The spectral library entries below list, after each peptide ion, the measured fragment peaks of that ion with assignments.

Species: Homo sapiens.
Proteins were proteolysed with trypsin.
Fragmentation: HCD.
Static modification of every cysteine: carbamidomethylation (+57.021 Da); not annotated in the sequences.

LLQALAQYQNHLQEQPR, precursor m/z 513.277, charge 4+
[
[110.071,100] H immonium
[136.076,95] Y immonium
[120.081,81]
[657.327,77] y5
[101.071,51] Q immonium
[770.414,43] y6
[426.270,40] b4
[656.823,34] y10++
[712.339,29] y11-NH3++
[199.181,27] a2
[355.234,27] b3
[200.103,26] internal QA
[272.172,24] y2
[566.781,23] y9-NH3++
[454.241,22] y7++
[175.119,20] y1
[185.128,19] internal AL
[313.186,19] internal LQA
[529.272,18] y4
[251.150,17] internal HL
[566.287,17] y9-H2O++
[907.464,16] y7
[1021.509,15] y8
[171.149,14]
[603.299,13]
[129.102,13]
[703.824,13]
[511.263,12] y8++
[242.150,12] internal LQ
[400.230,11] y3
[235.119,11]
[137.116,11]
[143.117,11]
[255.146,11] y2-NH3
[227.174,10] b2
[181.097,7]
[700.367,7]
[539.354,7] b5
[738.851,6]
[283.144,6]
[363.140,6]
[252.108,6] internal NH
[292.129,6] internal QY
[296.161,6]
[201.124,6]
[1022.526,6]
[147.113,6]
[298.213,6]
[494.234,6]
[172.108,6] internal QA-CO
[756.372,6] y12++
[175.086,6]
[384.223,6] internal QALA
[173.128,5]
[704.343,5]
[670.340,5]
[104.053,5]
[155.082,5]
[130.086,5]
[1149.544,5]
[218.149,5]
[464.245,5]
[275.125,5]
[640.300,5] y5-NH3
]
Match probability: 99%